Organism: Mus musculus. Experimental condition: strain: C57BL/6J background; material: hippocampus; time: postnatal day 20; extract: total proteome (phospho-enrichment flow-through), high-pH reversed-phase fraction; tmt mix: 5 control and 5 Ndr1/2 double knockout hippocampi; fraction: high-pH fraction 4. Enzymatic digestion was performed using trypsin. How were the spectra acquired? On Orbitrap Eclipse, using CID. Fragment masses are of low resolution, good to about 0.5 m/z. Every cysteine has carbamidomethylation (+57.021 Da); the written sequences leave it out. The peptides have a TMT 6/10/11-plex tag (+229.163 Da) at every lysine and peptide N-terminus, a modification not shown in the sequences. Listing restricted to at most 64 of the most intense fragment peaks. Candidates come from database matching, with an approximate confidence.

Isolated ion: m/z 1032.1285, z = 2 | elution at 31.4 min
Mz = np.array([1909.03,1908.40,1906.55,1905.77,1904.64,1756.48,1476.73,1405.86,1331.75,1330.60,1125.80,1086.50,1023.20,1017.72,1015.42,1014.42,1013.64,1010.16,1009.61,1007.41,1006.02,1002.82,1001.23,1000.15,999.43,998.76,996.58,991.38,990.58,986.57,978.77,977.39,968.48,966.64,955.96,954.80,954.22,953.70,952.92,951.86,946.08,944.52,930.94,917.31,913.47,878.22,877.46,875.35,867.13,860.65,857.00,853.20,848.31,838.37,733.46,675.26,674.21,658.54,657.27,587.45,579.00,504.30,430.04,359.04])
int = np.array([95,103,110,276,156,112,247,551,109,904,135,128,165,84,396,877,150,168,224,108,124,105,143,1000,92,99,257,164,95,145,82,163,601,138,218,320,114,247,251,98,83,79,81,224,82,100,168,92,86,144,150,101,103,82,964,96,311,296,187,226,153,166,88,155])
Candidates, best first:
- KAPTTEEDKK (prob. 0.99)
Modified residues: only the fixed ones
Chemical formula: C80[13C]16H163N17[15N]4O27
Error: -1.0 ppm
Intensity explained: 29%
Bond coverage: 5 of 9
From protein: Eukaryotic translation initiation factor 3 subunit C (Eif3c, Q8R1B4)
Location: 257-266
Order taken from the database: P3-E6
Ion assignments: 733.46 y2 | 1330.60 b8 | 1405.86 y8 | 658.54 b2 | 1476.73 y9 | 587.45 b1 | 1023.20 p-H2O++ | 977.39 y4 | 1086.50 b6 | 1331.75 b8 isotope | 848.31 y3 | 838.37 b4-H2O